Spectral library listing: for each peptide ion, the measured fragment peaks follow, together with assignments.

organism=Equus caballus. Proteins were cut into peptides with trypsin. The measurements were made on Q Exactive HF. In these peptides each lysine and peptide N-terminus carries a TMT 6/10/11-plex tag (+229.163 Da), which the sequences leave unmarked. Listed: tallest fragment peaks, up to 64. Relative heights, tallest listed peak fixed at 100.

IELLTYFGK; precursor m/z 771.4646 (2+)
1. 1386.821; 10
2. 1384.810; 9
3. 1383.812; 4
4. 1312.770; 3
5. 1199.687; 9 y(8)
6. 1109.646; 4 b(7)
7. 1096.537; 4
8. 1070.644; 6 y(7)
9. 990.561; 4
10. 962.576; 5 b(6)
11. 957.560; 9 y(6)
12. 949.501; 7
13. 944.563; 4 b(6)-H2O
14. 844.475; 17 y(5)
15. 827.479; 5
16. 804.483; 3
17. 802.432; 13
18. 799.513; 9 b(5)
19. 794.440; 4
20. 781.501; 6 b(5)-H2O
21. 743.470; 12
22. 743.425; 7 y(4)
23. 728.415; 4
24. 727.465; 4
25. 700.418; 72
26. 698.464; 15 b(4)
27. 691.396; 6
28. 682.408; 12
29. 676.419; 4
30. 673.389; 3
31. 672.423; 17
32. 656.391; 3
33. 613.833; 7
34. 586.376; 25
35. 585.380; 24 b(3)
36. 580.365; 16 y(3)
37. 568.365; 4
38. 557.385; 6 a(3)
39. 545.331; 5
40. 544.328; 4
41. 490.323; 4
42. 485.328; 16
43. 472.296; 30 b(2)
44. 463.307; 7
45. 444.301; 7 a(2)
46. 433.297; 26 y(2)
47. 414.291; 18
48. 401.719; 4
49. 376.275; 24 y(1)
50. 343.254; 38 b(1)
51. 329.238; 4
52. 315.259; 25 a(1)
53. 248.180; 5
54. 230.170; 100 whole tag
55. 229.167; 3
56. 215.139; 3 internal LT
57. 197.128; 3 internal LT-H2O
58. 188.159; 6
59. 176.159; 6
60. 173.150; 5
61. 169.133; 6
62. 158.056; 4
63. 136.076; 5 Y immonium
64. 120.081; 23 F immonium
Match confidence: 99%

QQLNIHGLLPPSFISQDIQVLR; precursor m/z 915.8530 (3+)
1. 1784.018; 5
2. 1613.903; 6 y(14) 13C
3. 1612.904; 4 y(14)
4. 1500.823; 71 y(13) 13C
5. 1499.821; 48 y(13)
6. 1483.806; 5 y(13)-NH3 13C
7. 1482.801; 5 y(13)-NH3
8. 1403.771; 25 y(12) 13C
9. 1402.768; 23 y(12)
10. 1305.716; 10 y(11)
11. 1247.750; 8 b(9) 13C
12. 1246.751; 6 b(9)
13. 1218.675; 5 y(10)
14. 1133.662; 14 b(8)
15. 1105.666; 6 a(8)
16. 1071.614; 10 y(9)
17. 1020.579; 12 b(7)
18. 963.557; 6 b(6)
19. 958.531; 20 y(8)
20. 872.413; 6
21. 871.996; 8
22. 871.497; 5 y(7)
23. 826.498; 53 b(5)
24. 798.503; 10 a(5)
25. 750.916; 23 y(13)²⁺ 13C
26. 750.413; 18 y(13)²⁺
27. 743.442; 4 y(6)
28. 713.414; 56 b(4)
29. 685.421; 4 a(4)
30. 628.413; 24 y(5)
31. 623.877; 6 b(9)²⁺
32. 599.372; 13 b(3)
33. 567.836; 20 b(8)²⁺ 13C
34. 567.335; 20 b(8)²⁺
35. 553.337; 21
36. 542.297; 5 internal PPSFI
37. 510.793; 100 b(7)²⁺
38. 496.796; 5
39. 486.287; 10 b(2)
40. 482.282; 44 b(6)²⁺
41. 468.284; 14
42. 439.229; 7
43. 429.212; 6 internal PPSF
44. 376.275; 10
45. 358.229; 6 b(1)
46. 357.210; 5
47. 343.254; 4
48. 332.160; 7 internal PSF
49. 326.145; 9
50. 314.150; 5 internal PSF-H2O
51. 308.171; 7 internal IHG
52. 307.200; 5
53. 290.162; 4
54. 282.144; 4 internal PPS
55. 248.180; 19
56. 230.170; 23 whole tag
57. 223.082; 9
58. 212.102; 4
59. 195.088; 11 internal HG
60. 185.092; 5 internal PS
61. 175.119; 13 y(1)
62. 136.076; 5
63. 120.081; 7 F immonium
64. 110.072; 67 H immonium
Match confidence: 99%